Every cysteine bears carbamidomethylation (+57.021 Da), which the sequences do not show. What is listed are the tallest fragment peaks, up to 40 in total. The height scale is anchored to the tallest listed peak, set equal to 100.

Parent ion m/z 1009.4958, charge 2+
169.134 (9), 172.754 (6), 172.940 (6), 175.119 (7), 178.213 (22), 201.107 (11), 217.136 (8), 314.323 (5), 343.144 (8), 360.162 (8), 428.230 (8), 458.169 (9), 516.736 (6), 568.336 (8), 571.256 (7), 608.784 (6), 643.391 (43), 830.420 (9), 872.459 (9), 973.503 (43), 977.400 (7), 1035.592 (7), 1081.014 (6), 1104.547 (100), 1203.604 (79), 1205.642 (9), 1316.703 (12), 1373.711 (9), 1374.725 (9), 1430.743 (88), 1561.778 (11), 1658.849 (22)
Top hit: LMDPMGGIVMTNDGNAILR (99%)
Modified residues: none | Molecular formula: C84H144N24O27S3 | Calculated mass: 2016.9795 Da | Precursor mass error: -1.2 ppm | Explained intensity: 76% | Cleavages seen: 11 of 18 | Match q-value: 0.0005 | Specificity: one end was not made by the enzyme
Ion assignments: y1 (175.119), a2 (217.136), PMGG internal (343.144), b3 (360.162), y6 (643.391), y8 (872.459), y9 (973.503), y10 (1104.547), y11 (1203.604), y12 (1316.703), y13 (1373.711), y13 13C (1374.725), y14 (1430.743), y15 (1561.778), y16 (1658.849)

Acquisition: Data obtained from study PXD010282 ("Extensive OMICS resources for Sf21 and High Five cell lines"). Species in the dataset: Spodoptera frugiperda and Trichoplusia ni. Experimental condition: strain: High Five; material: cells; extract: tryptic peptides, high pH reversed-phase prefractionated; method: MaxQuant Andromeda peak list, HCD FTMS. Peptides were produced with trypsin as the protease. Where isotope peaks gave a fragment's charge, it was converted to its singly charged m/z.